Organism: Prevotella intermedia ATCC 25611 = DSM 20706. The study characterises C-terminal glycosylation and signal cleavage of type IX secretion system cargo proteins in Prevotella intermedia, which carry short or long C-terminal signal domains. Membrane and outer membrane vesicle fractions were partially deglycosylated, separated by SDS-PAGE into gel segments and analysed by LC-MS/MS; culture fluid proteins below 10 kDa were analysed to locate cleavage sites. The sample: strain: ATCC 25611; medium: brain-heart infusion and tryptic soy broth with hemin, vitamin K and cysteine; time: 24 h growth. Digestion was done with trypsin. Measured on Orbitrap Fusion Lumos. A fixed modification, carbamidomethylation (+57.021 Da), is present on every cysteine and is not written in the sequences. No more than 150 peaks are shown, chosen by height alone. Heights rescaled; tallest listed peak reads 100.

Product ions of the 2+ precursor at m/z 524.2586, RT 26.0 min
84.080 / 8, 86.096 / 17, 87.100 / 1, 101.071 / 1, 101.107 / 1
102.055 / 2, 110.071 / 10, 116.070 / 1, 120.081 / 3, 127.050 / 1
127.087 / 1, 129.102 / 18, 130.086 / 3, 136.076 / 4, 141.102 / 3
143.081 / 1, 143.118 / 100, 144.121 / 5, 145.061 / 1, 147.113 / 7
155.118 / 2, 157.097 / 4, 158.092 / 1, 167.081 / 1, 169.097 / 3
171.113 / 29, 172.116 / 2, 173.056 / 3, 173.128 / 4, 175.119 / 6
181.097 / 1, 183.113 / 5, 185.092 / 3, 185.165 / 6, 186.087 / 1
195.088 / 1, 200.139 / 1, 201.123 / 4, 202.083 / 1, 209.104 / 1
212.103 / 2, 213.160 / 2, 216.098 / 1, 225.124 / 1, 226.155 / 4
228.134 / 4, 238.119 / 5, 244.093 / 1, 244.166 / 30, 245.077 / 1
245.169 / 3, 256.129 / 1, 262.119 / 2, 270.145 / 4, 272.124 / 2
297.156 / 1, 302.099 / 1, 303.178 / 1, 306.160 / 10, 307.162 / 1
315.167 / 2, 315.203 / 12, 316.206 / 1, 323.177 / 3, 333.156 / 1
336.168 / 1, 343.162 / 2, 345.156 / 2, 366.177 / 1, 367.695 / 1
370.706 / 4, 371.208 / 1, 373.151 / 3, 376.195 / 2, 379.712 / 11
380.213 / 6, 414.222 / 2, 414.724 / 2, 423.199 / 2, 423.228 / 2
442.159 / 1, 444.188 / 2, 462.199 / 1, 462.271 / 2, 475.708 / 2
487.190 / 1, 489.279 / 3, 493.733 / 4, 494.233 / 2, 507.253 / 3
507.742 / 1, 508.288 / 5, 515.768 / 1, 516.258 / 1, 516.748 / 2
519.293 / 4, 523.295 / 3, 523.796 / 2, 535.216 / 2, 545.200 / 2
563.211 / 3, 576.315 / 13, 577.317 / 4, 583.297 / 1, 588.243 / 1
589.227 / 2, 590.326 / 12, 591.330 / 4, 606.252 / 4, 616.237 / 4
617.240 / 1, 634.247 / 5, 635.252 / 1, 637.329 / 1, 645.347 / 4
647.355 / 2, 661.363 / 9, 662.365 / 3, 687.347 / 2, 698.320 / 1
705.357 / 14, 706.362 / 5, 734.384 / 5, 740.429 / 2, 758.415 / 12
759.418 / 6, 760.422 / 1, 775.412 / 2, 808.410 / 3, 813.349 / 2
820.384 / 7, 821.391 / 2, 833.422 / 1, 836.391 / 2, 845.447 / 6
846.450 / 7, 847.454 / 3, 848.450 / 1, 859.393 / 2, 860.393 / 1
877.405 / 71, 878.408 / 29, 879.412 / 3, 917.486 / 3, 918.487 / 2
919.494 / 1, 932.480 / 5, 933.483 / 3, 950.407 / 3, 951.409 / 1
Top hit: AVGDEGGFAPK (secure)
Modified residues: none
Calculated monoisotopic mass: 1046.5033 Da
Mass error: -0.6 ppm
Bond coverage: 9 of 10
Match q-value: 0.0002
Precursor neutral mass: 1046.503 Da
Order taken from the database: A1-V2
Fragment matches: {"147.11": "y(1) +K", "244.17": "y(2) +P", "315.20": "y(3) +A", "462.27": "y(4) +F", "519.29": "y(5) +G", "576.32": "y(6) +G", "705.36": "y(7) +E", "820.38": "y(8) +D", "877.41": "y(9) +G", "171.11": "b(2) +AV", "228.13": "b(3) +G", "343.16": "b(4) +D", "129.10": "y(1)-H2O", "130.09": "y(1)-NH3", "226.16": "y(2)-H2O", "687.35": "y(7)-H2O", "859.39": "y(9)-H2O", "143.12": "a(2)", "200.14": "a(3)", "315.17": "a(4)", "141.10": "int. AP-CO", "145.06": "int. GD-CO", "157.10": "int. VG", "169.10": "int. AP", "173.06": "int. GD", "244.09": "int. EGG", "245.08": "int. DE", "262.12": "int. GGF", "272.12": "int. VGD", "302.10": "int. GDE", "333.16": "int. GGFA", "84.08": "imm K-NH3", "101.11": "imm K", "102.06": "imm E", "120.08": "imm F", "144.12": "a(2) iso1", "172.12": "b(2) iso1", "245.17": "y(2) iso1", "316.21": "y(3) iso1", "577.32": "y(6) iso1", "706.36": "y(7) iso1", "821.39": "y(8) iso1", "860.39": "y(9)-H2O iso1", "878.41": "y(9) iso1", "879.41": "y(9) iso2"}